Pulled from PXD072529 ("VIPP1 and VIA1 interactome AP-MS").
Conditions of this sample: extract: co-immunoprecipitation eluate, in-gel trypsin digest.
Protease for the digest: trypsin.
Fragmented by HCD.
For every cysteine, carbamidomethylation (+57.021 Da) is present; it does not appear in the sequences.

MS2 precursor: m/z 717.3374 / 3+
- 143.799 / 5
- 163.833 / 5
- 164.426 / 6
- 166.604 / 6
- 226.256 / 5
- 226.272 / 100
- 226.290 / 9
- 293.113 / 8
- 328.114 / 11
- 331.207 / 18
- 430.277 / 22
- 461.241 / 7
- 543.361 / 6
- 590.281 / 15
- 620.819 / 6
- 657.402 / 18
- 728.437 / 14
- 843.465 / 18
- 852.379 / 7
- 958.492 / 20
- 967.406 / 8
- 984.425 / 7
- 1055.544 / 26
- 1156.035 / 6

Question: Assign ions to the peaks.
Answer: int YE (293.113); int PDD (328.114); y(3) (331.207); y(4) (430.277); b(4) (461.241); y(5) (543.361); b(5) (590.281); y(6) (657.402); y(7) (728.437); y(8) (843.465); b(7) (852.379); y(9) (958.492); b(8) (967.406); y(10) (1055.544)

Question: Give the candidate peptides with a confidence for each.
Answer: SPLYEFDDQPDDANIVGVR
Confidence: 99%
Also possible: n/a